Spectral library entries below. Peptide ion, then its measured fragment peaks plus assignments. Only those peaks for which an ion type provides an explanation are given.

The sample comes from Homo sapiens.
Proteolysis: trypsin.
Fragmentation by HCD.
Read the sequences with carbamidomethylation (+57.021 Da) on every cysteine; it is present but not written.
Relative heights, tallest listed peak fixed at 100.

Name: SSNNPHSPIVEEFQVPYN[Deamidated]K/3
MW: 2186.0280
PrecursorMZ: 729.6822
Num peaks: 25
102.055 13 immonium E
120.081 28 immonium F
129.102 19 y1-H2O
130.086 9 y1-NH3
147.113 19 y1
229.118 9 VE internal
235.119 6 PH internal
251.102 18 YN[Deamidated]-CO internal
259.092 9 EE internal
262.140 37 y2
276.134 11 FQ internal
279.097 18 YN[Deamidated] internal
425.203 9 y3
504.247 8 y8-H2O^2+
522.255 100 y4
621.324 21 y5
724.300 13 b7
732.356 9 y6-NH3
896.450 13 y7
934.437 34 b9
1025.490 11 y8
1033.507 15 b10
1154.537 9 y9
1162.552 10 b11
1291.589 11 b12
Match confidence: 99%

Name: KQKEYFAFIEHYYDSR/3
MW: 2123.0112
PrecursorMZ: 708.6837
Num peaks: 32
110.073 13 immonium H
120.083 16 immonium F
136.078 7 immonium Y
175.121 6 y1
219.115 3 FA internal
239.153 16 b2-H2O
240.137 19 b2-NH3
245.127 3 y2-NH3
257.164 9 b2
262.154 100 y2
267.113 4 EH internal
301.133 4 HY internal
420.691 10 y6^2+
540.247 14 y4
579.227 5 HYYD internal
650.809 4 y10^2+
703.014 5 precursor-NH3^3+
703.313 29 y5
805.878 4 y12^2+
806.380 4 y12^2+ iso1
840.374 27 y6
870.402 5 y13^2+
895.481 5 b7
931.954 9 b14^2+
934.449 11 y14^2+
969.418 28 y7
989.971 4 y15-NH3^2+
1042.552 6 b8
1082.503 10 y8
1229.574 9 y9
1284.680 6 b10
1300.615 7 y10
Match confidence: 99%

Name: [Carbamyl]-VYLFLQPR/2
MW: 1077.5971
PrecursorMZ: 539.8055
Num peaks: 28
101.071 3 immonium Q
112.087 2 immonium R-NH3
115.087 41 a1
120.081 9 immonium F
136.076 100 immonium Y
143.081 18 b1
158.092 3 y1-NH3
175.119 8 y1
233.164 7 LF-CO internal
242.150 2 LQ internal
249.160 7 YL-CO internal
255.145 18 y2-NH3
261.159 6 LF internal
272.171 15 y2
277.154 6 YL internal
306.145 28 b2
374.242 1 LFL internal
382.220 1 y3-H2O
383.203 2 y3-NH3
389.217 2 FLQ internal
400.230 9 y3
419.228 4 b3
424.222 4 YLF internal
513.314 20 y4
643.361 1 y5-NH3
660.382 45 y5
773.466 25 y6
936.530 16 y7
Match confidence: 99%

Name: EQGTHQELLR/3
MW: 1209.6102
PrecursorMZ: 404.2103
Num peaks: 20
110.072 43 immonium H
158.092 6 y1-NH3
175.119 56 y1
239.114 14 TH internal
240.098 77 b2-H2O
258.108 6 b2
266.125 7 HQ internal
278.124 4 GTH-H2O internal
288.203 100 y2
296.135 13 GTH internal
401.287 73 y3
424.195 7 QGTH internal
477.264 13 y8^2+
530.331 56 y4
535.227 15 b5-H2O
640.384 6 y5-H2O
641.366 17 y5-NH3
658.389 75 y5
664.276 6 b6-NH3
795.455 12 y6
Match confidence: 99%

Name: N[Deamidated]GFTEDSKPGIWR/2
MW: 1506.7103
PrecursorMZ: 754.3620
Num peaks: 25
120.081 57 immonium F
175.120 6 y1
216.135 3 SK internal
231.097 4 TE internal
249.124 3 FT internal
320.125 20 b3
328.113 3 TED-H2O internal
346.125 12 TED internal
361.201 7 y2
403.161 13 b4-H2O
421.173 14 b4
531.306 4 y4
532.208 4 b5-H2O
544.278 3 y9^2+
550.217 3 b5
594.808 22 y10^2+
628.357 100 y5
658.796 5 b12-NH3^2+
696.851 18 y12^2+
745.359 4 precursor-H2O^2+
756.450 10 y6
843.485 40 y7
958.512 29 y8
1087.548 20 y9
1188.603 18 y10
Match confidence: 99%